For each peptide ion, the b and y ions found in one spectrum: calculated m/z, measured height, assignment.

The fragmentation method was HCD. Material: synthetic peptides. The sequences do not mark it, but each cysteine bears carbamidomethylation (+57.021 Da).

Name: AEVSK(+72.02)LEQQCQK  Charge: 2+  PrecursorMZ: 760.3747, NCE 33
{147.113, 453} "y(1)"|{201.087, 999} "b(2)"|{275.171, 90} "y(2)"|{300.155, 204} "b(3)"|
{724.856, 83} "y(11)²⁺"

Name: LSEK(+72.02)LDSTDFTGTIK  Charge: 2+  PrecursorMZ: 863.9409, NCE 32
{147.113, 132} "y(1)"|{201.123, 203} "b(2)"|{260.197, 149} "y(2)"|{330.166, 405} "b(3)"|
{361.245, 80} "y(3)"|{418.266, 227} "y(4)"|{519.314, 225} "y(5)"|{530.282, 386} "b(4)"|
{643.366, 41} "b(5)"|{666.382, 236} "y(6)"|{699.362, 95} "y(12)²⁺"|{758.393, 39} "b(6)"|
{763.883, 9} "y(13)²⁺"|{781.409, 171} "y(7)"|{807.399, 10} "y(14)²⁺"|{845.425, 10} "b(7)"|
{882.457, 167} "y(8)"|{969.489, 445} "y(9)"|{1061.500, 7} "b(9)"|{1084.516, 999} "y(10)"|
{1197.600, 775} "y(11)"|{1208.568, 5} "b(10)"|{1397.716, 151} "y(12)"|{1526.758, 16} "y(13)"|
{1613.791, 3} "y(14)"

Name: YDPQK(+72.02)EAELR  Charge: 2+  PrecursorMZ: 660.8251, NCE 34
{175.119, 122} "y(1)"|{279.098, 73} "b(2)"|{288.203, 235} "y(2)"|{409.224, 13} "y(6)²⁺"|
{417.246, 47} "y(3)"|{473.254, 45} "y(7)²⁺"|{488.283, 137} "y(4)"|{504.209, 10} "b(4)"|
{521.780, 999} "y(8)²⁺"|{579.293, 10} "y(9)²⁺"|{617.325, 236} "y(5)"|{704.325, 15} "b(5)"|
{817.441, 490} "y(6)"|{945.500, 230} "y(7)"|{1042.553, 447} "y(8)"|{1157.580, 26} "y(9)"

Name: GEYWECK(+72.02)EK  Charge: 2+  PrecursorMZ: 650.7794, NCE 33
{147.113, 470} "y(1)"|{187.071, 999} "b(2)"|{276.155, 189} "y(2)"|{350.135, 269} "b(3)"|
{476.271, 555} "y(3)"|{536.214, 178} "b(4)"